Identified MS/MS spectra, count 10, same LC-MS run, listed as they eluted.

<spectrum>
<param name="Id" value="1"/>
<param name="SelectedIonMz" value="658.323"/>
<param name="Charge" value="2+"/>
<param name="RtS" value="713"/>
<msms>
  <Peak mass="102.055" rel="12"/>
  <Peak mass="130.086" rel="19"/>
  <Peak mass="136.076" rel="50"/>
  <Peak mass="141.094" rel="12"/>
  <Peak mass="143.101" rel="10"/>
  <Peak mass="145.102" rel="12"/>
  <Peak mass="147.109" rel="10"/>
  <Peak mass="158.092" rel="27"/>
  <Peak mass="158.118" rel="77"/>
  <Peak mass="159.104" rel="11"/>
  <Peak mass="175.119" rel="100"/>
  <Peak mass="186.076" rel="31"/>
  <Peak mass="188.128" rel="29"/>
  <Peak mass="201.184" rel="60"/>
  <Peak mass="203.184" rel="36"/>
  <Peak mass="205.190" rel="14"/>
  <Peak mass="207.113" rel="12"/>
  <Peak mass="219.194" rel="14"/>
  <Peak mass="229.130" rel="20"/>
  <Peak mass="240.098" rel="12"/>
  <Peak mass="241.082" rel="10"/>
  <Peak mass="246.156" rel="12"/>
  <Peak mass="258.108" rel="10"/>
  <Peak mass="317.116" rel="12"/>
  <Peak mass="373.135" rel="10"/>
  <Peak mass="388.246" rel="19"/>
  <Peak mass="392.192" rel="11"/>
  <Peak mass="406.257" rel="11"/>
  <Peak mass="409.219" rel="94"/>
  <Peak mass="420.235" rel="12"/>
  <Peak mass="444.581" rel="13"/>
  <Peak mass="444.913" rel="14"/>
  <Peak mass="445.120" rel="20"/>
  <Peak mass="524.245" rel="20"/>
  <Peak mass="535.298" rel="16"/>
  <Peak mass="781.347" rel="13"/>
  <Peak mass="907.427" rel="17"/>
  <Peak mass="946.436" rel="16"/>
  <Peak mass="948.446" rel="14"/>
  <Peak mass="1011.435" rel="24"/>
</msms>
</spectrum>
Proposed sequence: (+304.21)-TEQEDYAR
P(correct): 99%
Runners-up: none in contention
Neutral mass: 1314.631 Da
Peak labels: 175.119 y1, 409.219 y3, 136.076 Imm-Y, 158.092 y1-NH3, 524.245 y4, 229.130 y2-NH3, 907.427 b5, 535.298 b2, 781.347 y6, 102.055 Imm-E, 240.098 int(EQ-H2O), 246.156 y2, 406.257 b1, 392.192 y3-NH3, 258.108 int(EQ), 373.135 int(QED)

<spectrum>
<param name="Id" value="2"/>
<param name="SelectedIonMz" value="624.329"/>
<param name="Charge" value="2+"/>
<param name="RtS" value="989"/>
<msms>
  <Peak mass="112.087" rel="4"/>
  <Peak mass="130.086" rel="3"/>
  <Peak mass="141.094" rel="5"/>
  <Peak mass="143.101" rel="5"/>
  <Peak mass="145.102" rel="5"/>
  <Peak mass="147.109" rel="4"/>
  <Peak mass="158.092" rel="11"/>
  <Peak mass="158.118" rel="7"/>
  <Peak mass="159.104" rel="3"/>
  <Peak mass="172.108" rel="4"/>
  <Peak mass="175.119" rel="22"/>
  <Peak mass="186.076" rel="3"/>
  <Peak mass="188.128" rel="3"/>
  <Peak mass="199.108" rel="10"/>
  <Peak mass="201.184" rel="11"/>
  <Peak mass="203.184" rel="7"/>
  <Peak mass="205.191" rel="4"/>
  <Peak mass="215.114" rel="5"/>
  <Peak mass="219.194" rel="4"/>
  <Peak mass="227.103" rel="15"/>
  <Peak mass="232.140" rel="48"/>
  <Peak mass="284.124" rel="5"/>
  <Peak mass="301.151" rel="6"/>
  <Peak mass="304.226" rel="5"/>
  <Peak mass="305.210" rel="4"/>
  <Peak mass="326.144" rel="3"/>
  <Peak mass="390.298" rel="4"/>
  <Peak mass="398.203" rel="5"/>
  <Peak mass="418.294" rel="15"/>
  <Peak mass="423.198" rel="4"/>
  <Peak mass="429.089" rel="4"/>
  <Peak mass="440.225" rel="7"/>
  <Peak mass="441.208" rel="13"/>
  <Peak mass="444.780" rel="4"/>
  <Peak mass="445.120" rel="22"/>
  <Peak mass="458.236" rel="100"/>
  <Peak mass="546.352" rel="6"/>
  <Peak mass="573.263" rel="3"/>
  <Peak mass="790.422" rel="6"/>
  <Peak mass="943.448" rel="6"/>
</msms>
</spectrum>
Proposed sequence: (+304.21)-LQEDPEGR
P(correct): 99%
Runners-up: none in contention
Neutral mass: 1246.643 Da
Peak labels: 458.236 y4, 232.140 y2, 175.119 y1, 227.103 int(PE), 418.294 b1, 441.208 y4-NH3, 158.092 y1-NH3, 199.108 int(PE-CO), 440.225 y4-H2O, 790.422 b4, 546.352 b2, 215.114 y2-NH3, 284.124 int(PEG), 390.298 a1, 112.087 Imm-R-NH3, 305.210 cleaved tag, 573.263 y5

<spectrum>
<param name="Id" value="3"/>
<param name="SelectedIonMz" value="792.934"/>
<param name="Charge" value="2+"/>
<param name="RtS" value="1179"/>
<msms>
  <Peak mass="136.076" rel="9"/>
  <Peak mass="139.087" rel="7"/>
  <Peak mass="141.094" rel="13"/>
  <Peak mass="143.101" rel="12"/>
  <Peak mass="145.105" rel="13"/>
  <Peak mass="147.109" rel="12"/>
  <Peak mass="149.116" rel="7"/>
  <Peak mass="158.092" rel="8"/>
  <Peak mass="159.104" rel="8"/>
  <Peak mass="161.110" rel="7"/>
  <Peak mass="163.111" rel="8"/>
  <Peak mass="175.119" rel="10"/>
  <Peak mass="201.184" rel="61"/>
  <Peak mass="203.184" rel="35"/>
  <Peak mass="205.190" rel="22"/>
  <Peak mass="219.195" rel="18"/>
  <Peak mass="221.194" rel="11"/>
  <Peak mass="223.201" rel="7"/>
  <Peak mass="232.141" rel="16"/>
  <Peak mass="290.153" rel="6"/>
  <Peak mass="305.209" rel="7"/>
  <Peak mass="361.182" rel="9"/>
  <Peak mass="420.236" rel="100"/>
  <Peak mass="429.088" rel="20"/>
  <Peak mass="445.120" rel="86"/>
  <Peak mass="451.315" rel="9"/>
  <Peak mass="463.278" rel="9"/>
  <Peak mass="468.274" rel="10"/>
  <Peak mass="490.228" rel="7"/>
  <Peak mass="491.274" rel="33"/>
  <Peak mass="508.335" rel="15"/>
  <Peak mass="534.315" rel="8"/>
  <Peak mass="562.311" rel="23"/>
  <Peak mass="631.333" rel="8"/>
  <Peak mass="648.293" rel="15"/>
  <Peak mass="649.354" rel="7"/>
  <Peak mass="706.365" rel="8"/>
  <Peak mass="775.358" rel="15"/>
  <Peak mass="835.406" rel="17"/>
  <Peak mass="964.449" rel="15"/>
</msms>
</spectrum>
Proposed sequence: (+304.21)-DAASGEEIGK(+304.21)
P(correct): 99%
Runners-up: none in contention
Neutral mass: 1583.853 Da
Peak labels: 420.236 b1, 491.274 b2, 562.311 b3, 835.406 b6, 508.335 y2, 964.449 b7, 451.315 y1, 463.278 a2, 631.333 b4-H2O, 534.315 a3, 706.365 b5, 305.209 cleaved tag

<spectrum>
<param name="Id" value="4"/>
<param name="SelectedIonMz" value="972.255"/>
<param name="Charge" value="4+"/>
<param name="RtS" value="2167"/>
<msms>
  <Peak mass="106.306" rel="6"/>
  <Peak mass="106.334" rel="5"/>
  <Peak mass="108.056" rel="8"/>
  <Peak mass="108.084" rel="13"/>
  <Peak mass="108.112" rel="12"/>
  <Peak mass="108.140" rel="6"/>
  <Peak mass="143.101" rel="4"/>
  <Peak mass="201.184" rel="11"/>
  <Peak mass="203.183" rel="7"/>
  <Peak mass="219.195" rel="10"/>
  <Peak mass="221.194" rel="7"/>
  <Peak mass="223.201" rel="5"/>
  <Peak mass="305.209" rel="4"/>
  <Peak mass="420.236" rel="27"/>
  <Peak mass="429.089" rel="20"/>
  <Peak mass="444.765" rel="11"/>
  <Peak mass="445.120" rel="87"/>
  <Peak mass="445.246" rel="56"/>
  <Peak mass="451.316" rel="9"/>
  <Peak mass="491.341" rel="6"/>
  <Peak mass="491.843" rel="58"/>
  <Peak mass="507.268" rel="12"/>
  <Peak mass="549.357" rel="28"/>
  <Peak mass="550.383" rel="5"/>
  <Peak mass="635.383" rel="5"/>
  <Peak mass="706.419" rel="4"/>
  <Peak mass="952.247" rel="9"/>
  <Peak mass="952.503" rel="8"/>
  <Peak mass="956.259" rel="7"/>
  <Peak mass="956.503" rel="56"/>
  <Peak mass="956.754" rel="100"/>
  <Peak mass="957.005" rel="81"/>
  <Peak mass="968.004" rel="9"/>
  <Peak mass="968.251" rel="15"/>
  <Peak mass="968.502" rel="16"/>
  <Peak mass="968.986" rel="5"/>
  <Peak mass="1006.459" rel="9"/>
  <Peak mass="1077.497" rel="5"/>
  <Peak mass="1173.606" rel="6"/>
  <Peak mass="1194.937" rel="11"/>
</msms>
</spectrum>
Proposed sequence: (+304.21)-DSPGETDAFGNSEGK(+304.21)EM(+15.99)VAAGDNK(+304.21)VK(+304.21)
P(correct): 90%
Runners-up: none in contention
Neutral mass: 3884.991 Da
Peak labels: 491.843 y3++, 420.236 b1, 968.502 precursor-NH3++++ 13C2, 968.251 precursor-NH3++++ 13C, 507.268 b2, 1006.459 b7, 968.004 precursor-NH3++++, 451.316 y1, 956.259 precursor-CH4SO++++, 1077.497 b8, 550.383 y2, 305.209 cleaved tag

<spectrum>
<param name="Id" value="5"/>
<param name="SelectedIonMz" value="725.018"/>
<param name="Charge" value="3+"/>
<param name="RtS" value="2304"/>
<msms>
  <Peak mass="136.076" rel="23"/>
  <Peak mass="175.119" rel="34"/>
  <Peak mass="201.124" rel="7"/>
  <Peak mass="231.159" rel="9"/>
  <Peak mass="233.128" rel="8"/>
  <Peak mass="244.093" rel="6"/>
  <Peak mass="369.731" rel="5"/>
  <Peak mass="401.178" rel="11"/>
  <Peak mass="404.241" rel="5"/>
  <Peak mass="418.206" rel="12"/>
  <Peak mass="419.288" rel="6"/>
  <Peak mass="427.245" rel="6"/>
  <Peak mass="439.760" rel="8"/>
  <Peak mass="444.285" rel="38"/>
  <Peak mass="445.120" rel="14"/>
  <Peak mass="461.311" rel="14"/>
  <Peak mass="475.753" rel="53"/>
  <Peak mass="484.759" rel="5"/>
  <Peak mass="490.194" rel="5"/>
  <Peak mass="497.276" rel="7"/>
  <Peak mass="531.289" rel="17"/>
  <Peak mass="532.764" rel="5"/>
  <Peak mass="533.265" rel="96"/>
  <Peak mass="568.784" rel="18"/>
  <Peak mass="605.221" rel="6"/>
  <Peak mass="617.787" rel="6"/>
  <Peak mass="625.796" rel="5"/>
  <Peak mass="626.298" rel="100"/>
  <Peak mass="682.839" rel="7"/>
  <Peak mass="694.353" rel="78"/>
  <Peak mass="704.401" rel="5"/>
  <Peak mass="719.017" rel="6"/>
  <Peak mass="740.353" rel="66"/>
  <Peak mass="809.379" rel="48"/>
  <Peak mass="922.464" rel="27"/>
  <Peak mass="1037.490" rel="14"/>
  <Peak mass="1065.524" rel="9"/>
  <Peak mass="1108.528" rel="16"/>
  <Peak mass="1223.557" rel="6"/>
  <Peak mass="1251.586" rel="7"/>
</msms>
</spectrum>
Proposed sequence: (+304.21)-RPYNDDADIDYINER
P(correct): 99%
Runners-up: none in contention
Neutral mass: 2172.032 Da
Peak labels: 626.298 b8++, 533.265 b6++, 694.353 y5, 740.353 b10++, 475.753 b5++, 809.379 y6, 175.119 y1, 922.464 y7, 136.076 Imm-Y, 568.784 b7++, 531.289 y4, 1108.528 y9, 1037.490 y8, 461.311 b1, 418.206 y3, 401.178 y3-NH3, 231.159 b1++, 1065.524 b6, 1251.586 b8, 682.839 b9++, 605.221 int(PYNDD), 719.017 precursor-H2O+++, 1223.557 y10, 617.787 b8-NH3++, 244.093 int(NE), 704.401 b3-NH3, 490.194 int(PYND)

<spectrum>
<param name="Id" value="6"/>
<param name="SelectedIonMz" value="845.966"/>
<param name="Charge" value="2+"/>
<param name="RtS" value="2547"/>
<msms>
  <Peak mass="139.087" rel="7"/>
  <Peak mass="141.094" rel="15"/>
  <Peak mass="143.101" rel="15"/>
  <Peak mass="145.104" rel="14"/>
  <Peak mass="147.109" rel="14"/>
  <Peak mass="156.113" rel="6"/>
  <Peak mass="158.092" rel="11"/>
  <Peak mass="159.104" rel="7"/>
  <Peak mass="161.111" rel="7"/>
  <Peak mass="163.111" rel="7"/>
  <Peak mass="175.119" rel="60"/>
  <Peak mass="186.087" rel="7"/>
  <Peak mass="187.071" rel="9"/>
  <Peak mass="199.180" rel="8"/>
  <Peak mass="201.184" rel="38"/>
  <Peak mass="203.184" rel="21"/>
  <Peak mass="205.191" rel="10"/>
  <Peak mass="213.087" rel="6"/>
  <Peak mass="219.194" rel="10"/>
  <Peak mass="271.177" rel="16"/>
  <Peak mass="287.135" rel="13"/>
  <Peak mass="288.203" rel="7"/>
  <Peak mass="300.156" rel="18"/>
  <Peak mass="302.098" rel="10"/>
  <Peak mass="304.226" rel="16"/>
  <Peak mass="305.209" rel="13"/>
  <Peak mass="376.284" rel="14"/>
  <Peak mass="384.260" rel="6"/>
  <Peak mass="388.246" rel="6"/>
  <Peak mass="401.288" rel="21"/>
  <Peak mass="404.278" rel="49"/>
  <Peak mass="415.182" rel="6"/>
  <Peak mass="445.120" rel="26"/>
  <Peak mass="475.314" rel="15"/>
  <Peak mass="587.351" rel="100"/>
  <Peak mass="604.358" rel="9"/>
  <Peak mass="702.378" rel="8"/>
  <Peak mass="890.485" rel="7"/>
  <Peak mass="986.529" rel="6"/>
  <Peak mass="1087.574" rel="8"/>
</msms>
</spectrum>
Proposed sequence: (+304.21)-VAETGQVDGELIR
P(correct): 99%
Runners-up: none in contention
Neutral mass: 1689.917 Da
Peak labels: 587.351 y5, 175.119 y1, 404.278 b1, 401.288 y3, 300.156 int(GEL), 271.177 y2-NH3, 475.314 b2, 376.284 a1, 287.135 int(TGQ), 305.209 cleaved tag, 158.092 y1-NH3, 302.098 int(DGE), 604.358 b3, 187.071 int(GE), 702.378 y6, 1087.574 y10, 288.203 y2, 186.087 int(GQ), 890.485 b6, 415.182 int(DGEL), 384.260 y3-NH3, 986.529 y9

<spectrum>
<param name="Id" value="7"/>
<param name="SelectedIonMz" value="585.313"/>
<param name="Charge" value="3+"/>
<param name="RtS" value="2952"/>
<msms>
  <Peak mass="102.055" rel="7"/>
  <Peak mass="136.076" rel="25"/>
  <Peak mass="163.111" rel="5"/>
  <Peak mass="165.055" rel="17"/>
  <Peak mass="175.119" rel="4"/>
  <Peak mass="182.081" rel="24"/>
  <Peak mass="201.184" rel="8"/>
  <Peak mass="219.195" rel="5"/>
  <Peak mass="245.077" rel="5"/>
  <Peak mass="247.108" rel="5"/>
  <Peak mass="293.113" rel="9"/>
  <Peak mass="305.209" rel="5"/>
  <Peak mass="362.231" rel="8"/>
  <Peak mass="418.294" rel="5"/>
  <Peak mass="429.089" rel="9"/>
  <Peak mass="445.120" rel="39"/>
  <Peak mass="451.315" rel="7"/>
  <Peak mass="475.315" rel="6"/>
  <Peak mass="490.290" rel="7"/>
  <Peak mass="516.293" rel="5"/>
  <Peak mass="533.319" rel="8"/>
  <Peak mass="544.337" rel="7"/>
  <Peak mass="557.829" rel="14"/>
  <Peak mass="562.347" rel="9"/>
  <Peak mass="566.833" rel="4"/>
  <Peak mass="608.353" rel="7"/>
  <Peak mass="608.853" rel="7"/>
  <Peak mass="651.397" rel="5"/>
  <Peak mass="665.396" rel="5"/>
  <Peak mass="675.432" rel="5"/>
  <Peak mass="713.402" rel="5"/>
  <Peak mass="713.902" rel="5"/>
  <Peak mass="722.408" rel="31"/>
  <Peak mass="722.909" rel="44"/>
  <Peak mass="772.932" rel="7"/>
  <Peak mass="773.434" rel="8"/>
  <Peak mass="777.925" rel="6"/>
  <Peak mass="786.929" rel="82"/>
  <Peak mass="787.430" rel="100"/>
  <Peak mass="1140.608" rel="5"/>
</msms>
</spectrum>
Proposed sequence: (+304.21)-GLSIPRADTLDEY
P(correct): 99%
Runners-up: none in contention
Neutral mass: 1752.917 Da
Peak labels: 787.430 b12++ 13C, 786.929 b12++, 722.909 b11++ 13C, 722.408 b11++, 136.076 Imm-Y, 182.081 y1, 557.829 b8++, 562.347 b3, 293.113 y2-H2O, 362.231 b1, 544.337 b3-H2O, 102.055 Imm-E, 608.853 b9++ 13C, 608.353 b9++, 475.315 b2, 777.925 b12-H2O++, 245.077 int(DE), 675.432 b4, 305.209 cleaved tag, 713.902 b11-NH3++, 713.402 b11-H2O++

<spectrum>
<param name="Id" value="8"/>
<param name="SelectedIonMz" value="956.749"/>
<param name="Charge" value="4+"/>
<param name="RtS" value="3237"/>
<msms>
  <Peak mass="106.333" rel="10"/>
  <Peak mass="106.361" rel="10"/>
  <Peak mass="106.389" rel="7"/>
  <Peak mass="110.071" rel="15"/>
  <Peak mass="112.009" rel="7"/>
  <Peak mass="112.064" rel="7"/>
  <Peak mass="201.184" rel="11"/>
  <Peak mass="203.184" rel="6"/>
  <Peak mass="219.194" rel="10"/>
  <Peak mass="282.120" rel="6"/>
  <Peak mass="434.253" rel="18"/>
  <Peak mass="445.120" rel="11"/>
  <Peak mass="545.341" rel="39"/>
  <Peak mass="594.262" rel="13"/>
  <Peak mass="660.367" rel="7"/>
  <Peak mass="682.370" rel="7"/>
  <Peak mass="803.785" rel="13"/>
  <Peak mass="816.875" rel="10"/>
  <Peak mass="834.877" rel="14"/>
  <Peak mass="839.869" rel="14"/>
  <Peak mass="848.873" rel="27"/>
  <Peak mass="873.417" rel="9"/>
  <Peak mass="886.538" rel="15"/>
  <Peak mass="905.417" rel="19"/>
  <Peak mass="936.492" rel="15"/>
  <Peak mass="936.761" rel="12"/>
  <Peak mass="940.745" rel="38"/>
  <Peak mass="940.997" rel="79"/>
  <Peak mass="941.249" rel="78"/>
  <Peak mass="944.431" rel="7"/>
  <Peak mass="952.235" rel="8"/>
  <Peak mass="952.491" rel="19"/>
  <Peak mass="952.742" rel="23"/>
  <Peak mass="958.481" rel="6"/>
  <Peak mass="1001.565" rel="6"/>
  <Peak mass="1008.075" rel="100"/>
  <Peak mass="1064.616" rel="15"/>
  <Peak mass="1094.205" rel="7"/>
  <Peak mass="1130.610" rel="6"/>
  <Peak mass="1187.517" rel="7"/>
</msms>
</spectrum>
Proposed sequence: (+304.21)-ETFM(+15.99)DNEIDGSHLPNLQK(+304.21)EDLIDLGVTR
P(correct): 90%
Runners-up: none in contention
Neutral mass: 3822.967 Da
Peak labels: 1008.075 y15++, 940.997 precursor-CH4SO++++ 13C, 941.249 precursor-CH4SO++++ 13C2, 545.341 y5, 940.745 precursor-CH4SO++++, 848.873 b12++, 952.742 precursor-NH3++++ 13C, 952.491 precursor-NH3++++, 905.417 b13++, 434.253 b1, 886.538 y8, 1064.616 y16++, 110.071 Imm-H, 839.869 b12-H2O++, 803.785 y19+++, 952.235 precursor-H2O++++, 660.367 y6, 944.431 b5, 682.370 b3, 1187.517 b7, 1001.565 y9, 282.120 int(GSH), 1130.610 y10

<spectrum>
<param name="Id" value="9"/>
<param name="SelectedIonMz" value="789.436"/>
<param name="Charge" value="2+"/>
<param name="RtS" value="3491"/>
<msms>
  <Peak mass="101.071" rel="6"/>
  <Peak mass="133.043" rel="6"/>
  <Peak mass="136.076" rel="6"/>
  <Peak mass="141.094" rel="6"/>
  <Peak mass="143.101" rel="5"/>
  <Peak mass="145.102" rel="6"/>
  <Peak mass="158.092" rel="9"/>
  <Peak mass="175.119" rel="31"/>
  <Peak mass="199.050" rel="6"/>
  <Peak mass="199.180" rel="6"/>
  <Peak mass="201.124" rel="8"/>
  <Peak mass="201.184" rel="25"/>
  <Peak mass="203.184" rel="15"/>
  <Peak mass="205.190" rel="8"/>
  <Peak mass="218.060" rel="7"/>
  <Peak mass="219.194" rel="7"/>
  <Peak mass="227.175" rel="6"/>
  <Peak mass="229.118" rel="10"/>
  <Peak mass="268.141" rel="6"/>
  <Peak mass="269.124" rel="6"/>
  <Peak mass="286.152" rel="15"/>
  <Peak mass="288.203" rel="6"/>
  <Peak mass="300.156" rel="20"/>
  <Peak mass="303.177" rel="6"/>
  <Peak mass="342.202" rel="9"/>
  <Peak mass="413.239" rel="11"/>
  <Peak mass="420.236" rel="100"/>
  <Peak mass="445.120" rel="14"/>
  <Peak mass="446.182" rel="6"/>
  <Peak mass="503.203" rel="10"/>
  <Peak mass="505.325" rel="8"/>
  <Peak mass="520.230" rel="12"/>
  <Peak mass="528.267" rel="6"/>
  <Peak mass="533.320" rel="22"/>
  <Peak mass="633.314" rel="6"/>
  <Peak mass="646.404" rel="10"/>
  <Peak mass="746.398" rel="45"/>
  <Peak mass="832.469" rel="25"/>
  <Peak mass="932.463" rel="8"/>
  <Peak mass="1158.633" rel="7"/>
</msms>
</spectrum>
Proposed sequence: (+304.21)-DLLADLIGC(+57.02)QR
P(correct): 99%
Runners-up: none in contention
Neutral mass: 1576.857 Da
Peak labels: 420.236 b1, 746.398 y6, 175.119 y1, 832.469 b5, 533.320 b2, 300.156 int(LAD), 286.152 y2-NH3, 520.230 y4, 413.239 int(LLAD), 646.404 b3, 503.203 y4-NH3, 229.118 int(DL), 342.202 int(DLI), 158.092 y1-NH3, 932.463 y8, 505.325 a2, 201.124 int(DL-CO), 218.060 int(GC(+57.02)), 1158.633 y10, 633.314 y5, 303.177 y2, 133.043 Imm-C(cam), 227.175 int(LL), 199.180 int(LL-CO), 101.071 Imm-Q, 446.182 y3-NH3

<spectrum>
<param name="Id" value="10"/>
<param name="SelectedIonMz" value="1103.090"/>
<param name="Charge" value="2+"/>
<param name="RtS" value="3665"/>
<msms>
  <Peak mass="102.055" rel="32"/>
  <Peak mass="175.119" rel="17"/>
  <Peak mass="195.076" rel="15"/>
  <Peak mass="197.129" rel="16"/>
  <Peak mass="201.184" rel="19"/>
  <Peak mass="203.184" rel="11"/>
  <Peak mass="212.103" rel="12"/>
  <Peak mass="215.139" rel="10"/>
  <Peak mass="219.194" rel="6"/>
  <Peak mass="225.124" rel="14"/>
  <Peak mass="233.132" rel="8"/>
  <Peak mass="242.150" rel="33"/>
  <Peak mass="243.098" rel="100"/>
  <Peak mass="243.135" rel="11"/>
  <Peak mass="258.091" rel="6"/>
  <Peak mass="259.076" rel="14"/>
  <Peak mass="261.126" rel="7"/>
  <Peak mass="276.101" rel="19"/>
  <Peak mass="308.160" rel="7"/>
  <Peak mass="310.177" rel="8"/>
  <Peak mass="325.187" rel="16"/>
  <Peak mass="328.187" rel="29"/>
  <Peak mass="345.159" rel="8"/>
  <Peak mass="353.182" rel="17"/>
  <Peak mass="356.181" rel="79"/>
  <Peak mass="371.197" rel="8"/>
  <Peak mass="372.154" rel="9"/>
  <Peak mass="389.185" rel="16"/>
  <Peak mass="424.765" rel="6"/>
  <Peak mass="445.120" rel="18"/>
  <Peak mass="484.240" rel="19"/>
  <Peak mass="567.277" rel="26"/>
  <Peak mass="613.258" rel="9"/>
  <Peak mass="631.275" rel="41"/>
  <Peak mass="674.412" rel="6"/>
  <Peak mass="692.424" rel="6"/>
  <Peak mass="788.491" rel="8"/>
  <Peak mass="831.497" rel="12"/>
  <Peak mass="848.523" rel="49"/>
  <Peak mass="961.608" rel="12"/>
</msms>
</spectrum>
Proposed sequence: (+42.01)-AELQM(+15.99)LLEEEIPSGK(+304.21)R
P(correct): 90%
Runners-up: none in contention
Neutral mass: 2204.165 Da
Peak labels: 243.098 b2, 356.181 b3, 848.523 y5, 631.275 b5, 242.150 int(LQ), 102.055 Imm-E, 328.187 a3, 567.277 b5-CH4SO, 276.101 int(QM(+15.99)), 484.240 b4, 353.182 int(ELQ-H2O), 175.119 y1, 389.185 int(LQM(+15.99)), 225.124 int(EL-H2O), 961.608 y6, 831.497 y5-NH3, 243.135 int(EL), 215.139 int(EL-CO), 233.132 int(M(+15.99)L-CO), 371.197 int(ELQ), 261.126 int(M(+15.99)L), 674.412 int(PSGK(+304.21))

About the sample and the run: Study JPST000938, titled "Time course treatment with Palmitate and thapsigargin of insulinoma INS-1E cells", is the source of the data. Sample from Rattus rattus. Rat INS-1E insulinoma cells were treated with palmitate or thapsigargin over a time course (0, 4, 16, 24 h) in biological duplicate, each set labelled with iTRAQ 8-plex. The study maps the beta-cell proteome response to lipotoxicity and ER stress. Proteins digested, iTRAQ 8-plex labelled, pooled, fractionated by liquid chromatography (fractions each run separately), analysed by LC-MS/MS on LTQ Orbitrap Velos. The sample: material: INS-1E insulinoma cells; strain: INS-1E. Protein cleavage by trypsin. Acquired on LTQ Orbitrap Velos with HCD.